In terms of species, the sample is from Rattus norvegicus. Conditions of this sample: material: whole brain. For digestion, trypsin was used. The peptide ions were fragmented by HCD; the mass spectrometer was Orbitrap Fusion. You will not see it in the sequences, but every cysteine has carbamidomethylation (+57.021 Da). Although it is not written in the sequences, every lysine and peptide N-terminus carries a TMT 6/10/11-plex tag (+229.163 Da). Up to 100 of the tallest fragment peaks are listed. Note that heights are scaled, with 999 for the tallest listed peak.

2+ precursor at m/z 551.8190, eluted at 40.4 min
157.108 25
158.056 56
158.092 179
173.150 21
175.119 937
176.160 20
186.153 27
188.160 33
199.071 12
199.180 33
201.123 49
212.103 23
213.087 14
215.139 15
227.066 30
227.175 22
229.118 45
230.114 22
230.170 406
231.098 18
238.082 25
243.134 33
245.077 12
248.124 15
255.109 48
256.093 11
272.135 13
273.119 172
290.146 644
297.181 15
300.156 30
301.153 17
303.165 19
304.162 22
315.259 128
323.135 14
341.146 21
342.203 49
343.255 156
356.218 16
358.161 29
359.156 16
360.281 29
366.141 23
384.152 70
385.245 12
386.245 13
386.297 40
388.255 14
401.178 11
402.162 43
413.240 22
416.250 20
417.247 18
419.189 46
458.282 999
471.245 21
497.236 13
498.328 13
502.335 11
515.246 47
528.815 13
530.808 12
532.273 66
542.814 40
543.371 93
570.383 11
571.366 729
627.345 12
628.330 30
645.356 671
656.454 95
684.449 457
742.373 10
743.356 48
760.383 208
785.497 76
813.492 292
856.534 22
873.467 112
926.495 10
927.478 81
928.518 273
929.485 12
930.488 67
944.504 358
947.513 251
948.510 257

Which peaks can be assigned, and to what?
157.108: y1-H2O+; 158.092: y1-NH3+; 175.119: y1+; 199.180: int(LL-CO); 201.123: int(DL-CO); 215.139: int(LE-CO); 227.066: int(ED-H2O); 227.175: int(LL); 229.118: int(DL); 230.170: intact tag; 243.134: int(LE); 245.077: int(ED); 272.135: y2-H2O+; 273.119: y2-NH3+; 290.146: y2+; 315.259: a1+; 342.203: int(DLL); 343.255: b1+; 356.218: int(LLE); 358.161: int(LED); 401.178: y3-H2O+; 402.162: y3-NH3+; 419.189: y3+; 458.282: b2+; 471.245: int(DLLE); 515.246: y4-NH3+; 532.273: y4+; 542.814: prec-H2O++; 543.371: a3+; 571.366: b3+; 627.345: y5-H2O+; 628.330: y5-NH3+; 645.356: y5+; 656.454: a4+; 684.449: b4+; 742.373: y6-H2O+; 743.356: y6-NH3+; 760.383: y6+; 785.497: a5+; 813.492: b5+; 928.518: b6+

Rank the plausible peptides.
{"LDLLEDR": "very strong, 99%"}

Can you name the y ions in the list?
y1, y2, y3, y4, y5 and y6.

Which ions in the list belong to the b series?
b1, b2, b3, b4, b5 and b6.

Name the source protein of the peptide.
Glucosidase II alpha subunit (Ganab, D3ZAN3), residues 158 to 164.